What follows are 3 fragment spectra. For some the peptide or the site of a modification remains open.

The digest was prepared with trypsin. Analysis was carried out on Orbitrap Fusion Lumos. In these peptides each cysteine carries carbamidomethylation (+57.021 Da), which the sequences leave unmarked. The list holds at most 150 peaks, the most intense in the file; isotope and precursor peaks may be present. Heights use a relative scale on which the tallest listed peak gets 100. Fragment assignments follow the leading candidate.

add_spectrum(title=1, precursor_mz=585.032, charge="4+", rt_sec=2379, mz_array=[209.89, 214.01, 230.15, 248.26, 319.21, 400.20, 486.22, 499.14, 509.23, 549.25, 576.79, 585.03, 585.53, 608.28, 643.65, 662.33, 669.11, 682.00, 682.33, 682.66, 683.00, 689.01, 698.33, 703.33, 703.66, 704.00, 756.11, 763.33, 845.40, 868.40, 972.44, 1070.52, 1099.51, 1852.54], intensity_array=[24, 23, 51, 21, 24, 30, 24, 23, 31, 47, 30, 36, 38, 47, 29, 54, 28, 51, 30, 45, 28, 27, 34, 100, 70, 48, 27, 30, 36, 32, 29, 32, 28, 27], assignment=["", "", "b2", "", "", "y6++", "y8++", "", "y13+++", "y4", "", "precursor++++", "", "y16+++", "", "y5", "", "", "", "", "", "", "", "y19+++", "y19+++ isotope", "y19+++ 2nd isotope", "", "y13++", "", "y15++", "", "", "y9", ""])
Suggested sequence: TKN[Deamidated]GLSPIHM[Oxidation]AAQGDHLDCVR
Assignment confidence: 0.90

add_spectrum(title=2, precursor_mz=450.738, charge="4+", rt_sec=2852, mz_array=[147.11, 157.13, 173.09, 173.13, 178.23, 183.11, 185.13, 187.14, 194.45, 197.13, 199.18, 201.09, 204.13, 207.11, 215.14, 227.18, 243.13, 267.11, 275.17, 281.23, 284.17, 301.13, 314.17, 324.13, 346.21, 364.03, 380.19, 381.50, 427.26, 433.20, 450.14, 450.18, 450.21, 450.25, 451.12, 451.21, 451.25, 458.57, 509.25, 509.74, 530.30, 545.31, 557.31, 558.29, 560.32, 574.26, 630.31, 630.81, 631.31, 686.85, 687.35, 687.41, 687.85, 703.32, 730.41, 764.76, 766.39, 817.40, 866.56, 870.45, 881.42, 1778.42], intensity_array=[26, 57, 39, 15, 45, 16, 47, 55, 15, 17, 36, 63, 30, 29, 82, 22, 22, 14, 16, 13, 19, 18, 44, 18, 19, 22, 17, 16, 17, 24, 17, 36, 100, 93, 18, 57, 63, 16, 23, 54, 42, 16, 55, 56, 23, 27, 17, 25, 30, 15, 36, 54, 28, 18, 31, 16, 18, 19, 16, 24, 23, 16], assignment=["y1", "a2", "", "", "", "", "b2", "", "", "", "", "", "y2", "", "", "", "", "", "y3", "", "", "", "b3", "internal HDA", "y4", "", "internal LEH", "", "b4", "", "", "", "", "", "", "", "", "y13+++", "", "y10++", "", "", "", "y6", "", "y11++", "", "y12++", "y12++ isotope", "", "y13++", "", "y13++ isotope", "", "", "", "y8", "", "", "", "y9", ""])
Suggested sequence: LAELLLEHDAHPN[Deamidated]AAGK
Assignment confidence: 0.95

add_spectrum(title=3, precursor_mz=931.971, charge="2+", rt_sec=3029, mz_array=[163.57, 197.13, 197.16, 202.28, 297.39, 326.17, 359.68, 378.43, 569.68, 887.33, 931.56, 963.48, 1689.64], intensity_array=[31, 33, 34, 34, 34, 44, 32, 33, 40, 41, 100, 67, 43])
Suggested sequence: no peptide assigned